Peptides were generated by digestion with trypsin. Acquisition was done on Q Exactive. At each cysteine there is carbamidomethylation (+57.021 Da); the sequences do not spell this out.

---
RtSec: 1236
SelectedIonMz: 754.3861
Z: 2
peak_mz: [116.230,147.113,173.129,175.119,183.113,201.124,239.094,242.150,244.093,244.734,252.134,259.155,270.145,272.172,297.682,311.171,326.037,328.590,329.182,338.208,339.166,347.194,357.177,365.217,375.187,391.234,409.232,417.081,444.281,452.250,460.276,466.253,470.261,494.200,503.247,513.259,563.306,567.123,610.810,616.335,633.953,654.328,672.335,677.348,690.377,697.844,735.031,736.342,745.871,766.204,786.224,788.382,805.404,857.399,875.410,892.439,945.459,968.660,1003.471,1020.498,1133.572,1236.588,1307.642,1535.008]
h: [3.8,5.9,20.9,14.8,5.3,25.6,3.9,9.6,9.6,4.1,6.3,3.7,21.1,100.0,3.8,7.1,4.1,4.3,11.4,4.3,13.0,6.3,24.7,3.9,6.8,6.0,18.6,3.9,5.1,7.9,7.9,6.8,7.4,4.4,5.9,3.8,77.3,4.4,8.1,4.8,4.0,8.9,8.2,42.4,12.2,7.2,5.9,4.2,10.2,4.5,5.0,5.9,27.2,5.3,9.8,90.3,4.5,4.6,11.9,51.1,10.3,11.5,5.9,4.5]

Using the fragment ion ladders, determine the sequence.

Precursor m/z 754.3861, charge 2+, neutral mass 1506.758 Da.

Take water plus a proton (19.018) as the start and read the y series from the C-terminus:
y1 175.119: +156.101 = R
y2 272.172: +97.053 = P
y3 409.232: +137.060 = H
y4 466.253: +57.021 = G
y5 563.306: +97.053 = P
y6 677.348: +114.042 = N
y7 805.404: +128.056 = Q
y8 892.439: +87.035 = S
y9 1020.498: +128.059 = Q
y10 1133.572: +113.074 = L/I
y12 1307.642: +174.070 = a gap consistent with S + S
MH+ exceeds the last y ion by 200.12, corresponding to possibly L/I + S, or T + V

b series read N-terminus first; origin at a proton (1.007):
b2 201.124: +200.117 = possibly L/I + S, or T + V
b4 375.187: +174.063 = a gap consistent with S + S
b6 616.335: +241.148 = possibly L/I + Q
b ion 945.459: +329.124 = a gap of unknown composition
b ion 1236.588: +291.129 = possibly Q + Y
Last b ion to whole peptide (MH+, less water): 253.17 = possibly P + R

Together the steps give [200.117 Da][174.063 Da]LQSQNPGHPR, with each open stretch written as its mass. Each L may be isoleucine.

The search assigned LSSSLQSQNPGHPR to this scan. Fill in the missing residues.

200.117 = LS (calculated 200.116)
174.063 = SS (calculated 174.064)
Peptide mass: 1506.754 Da (calculated).

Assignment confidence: secure, 99%
Explained peaks:
175.119: y1
272.172: y2
409.232: y3
466.253: y4
563.306: y5
677.348: y6
805.404: y7
892.439: y8
1020.498: y9
1133.572: y10
610.810: y11(2+)
1307.642: y12
654.328: y12(2+)
697.844: y13(2+)
201.124: b2
375.187: b4
616.335: b6
945.459: b9
1236.588: b12
788.382: y7-17
875.410: y8-17
1003.471: y9-17
183.113: b2-18
270.145: b3-18
357.177: b4-18
470.261: b5-18
173.129: a2
347.194: a4
745.871: prec-17(2+)
242.150: internal-LQ
311.171: internal-SLQ-18
329.182: internal-SLQ